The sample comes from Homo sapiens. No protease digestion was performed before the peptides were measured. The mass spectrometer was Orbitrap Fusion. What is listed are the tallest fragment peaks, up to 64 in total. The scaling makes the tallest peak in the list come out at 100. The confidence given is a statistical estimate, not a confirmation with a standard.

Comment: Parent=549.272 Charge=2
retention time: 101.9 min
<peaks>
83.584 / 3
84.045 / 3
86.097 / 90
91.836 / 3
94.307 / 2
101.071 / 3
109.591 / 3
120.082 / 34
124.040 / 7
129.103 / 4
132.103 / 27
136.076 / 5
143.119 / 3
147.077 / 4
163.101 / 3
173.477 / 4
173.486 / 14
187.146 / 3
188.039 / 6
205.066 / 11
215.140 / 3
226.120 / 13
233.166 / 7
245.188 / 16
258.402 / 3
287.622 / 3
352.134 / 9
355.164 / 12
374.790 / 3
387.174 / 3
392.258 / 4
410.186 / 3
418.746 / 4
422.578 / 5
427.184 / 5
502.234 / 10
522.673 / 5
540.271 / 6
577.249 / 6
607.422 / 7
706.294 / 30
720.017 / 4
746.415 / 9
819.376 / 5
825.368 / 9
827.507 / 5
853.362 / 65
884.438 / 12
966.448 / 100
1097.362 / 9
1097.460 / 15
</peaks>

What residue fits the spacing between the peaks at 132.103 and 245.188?
The gap comes to 113.085. The residue that fits is leucine or isoleucine (L/I), residue mass 113.084.

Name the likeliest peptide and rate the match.
GM[+15.9949]FPQEFII 99%

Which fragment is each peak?
y(1)+: 132.103
y(2)+: 245.188
y(3)+: 392.258
y(6)+: 746.415
b(2)+: 205.066
b(3)+: 352.134
b(5)+: 577.249
b(6)+: 706.294
b(7)+: 853.362
b(8)+: 966.448
a(7)+: 825.368
precursor-H2O++: 540.271
int PQ: 226.120
int PQE: 355.164
int FPQE: 502.234
E-H2O immonium: 84.045
L/I immonium: 86.097
Q immonium: 101.071
F immonium: 120.082

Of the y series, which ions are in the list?
y1, y2, y3 and y6.

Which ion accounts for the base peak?
At m/z 966.448 the ion is b(8)+, which denotes the first 8 residues (GMFPQEFI), charge 1+.

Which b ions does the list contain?
b2, b3, b5, b6, b7 and b8.